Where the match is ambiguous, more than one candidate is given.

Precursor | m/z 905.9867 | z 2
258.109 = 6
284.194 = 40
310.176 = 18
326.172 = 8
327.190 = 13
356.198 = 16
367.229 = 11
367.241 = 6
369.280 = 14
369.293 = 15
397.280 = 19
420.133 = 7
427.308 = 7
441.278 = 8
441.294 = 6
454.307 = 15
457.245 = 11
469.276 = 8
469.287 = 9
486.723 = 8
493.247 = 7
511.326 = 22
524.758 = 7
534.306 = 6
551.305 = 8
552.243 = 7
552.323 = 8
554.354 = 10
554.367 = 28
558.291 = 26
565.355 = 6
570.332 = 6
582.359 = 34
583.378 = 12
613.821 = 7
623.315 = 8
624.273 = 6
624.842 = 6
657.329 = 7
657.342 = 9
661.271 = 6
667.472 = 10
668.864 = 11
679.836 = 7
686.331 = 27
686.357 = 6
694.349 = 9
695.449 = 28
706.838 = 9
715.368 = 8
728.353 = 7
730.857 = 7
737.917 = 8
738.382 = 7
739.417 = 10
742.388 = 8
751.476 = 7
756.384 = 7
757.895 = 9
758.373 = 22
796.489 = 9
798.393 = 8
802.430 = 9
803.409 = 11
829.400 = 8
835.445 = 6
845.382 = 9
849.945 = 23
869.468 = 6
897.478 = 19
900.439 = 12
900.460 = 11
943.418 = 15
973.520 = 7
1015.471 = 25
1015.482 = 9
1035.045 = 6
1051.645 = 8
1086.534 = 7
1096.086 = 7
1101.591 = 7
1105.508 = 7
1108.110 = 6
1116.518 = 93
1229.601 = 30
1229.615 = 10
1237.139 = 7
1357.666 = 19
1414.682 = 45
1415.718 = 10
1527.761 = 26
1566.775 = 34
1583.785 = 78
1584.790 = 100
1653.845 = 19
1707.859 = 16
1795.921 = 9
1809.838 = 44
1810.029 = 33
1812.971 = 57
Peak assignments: [(258.109, "int(DAA)"), (284.194, "b_3"), (310.176, "y_2"), (397.280, "b_4"), (454.307, "b_5"), (457.245, "y_3"), (511.326, "b_6"), (554.367, "a_7"), (558.291, "y_4"), (582.359, "b_7"), (695.449, "b_8"), (758.373, "y_6"), (796.489, "b_9"), (829.400, "y_7"), (897.478, "parent-17^2"), (900.439, "y_8"), (1015.471, "y_9"), (1116.518, "y_10"), (1229.601, "y_11"), (1357.666, "y_13"), (1414.682, "y_14"), (1527.761, "y_15"), (1566.775, "y_16-18"), (1584.790, "y_16")]
Peptide: LIGIGGAITDAAAETFYK, confident
PTMs: none; Formula: C83H131N19O26; Calculated mass: 1809.9513 Da; Mass error: +4.2 ppm; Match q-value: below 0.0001; Precursor neutral mass: 1809.959 Da; Residues the ladder does not order: A13-E14, Y17-K18

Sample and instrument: Sample organism: Chryseobacterium nematophagum. Sample conditions: material: culture supernatant (secreted proteins); genotype: wild type; time: overnight culture; extract: TCA precipitation. Cleavage enzyme: trypsin. Acquisition instrument: timsTOF HT.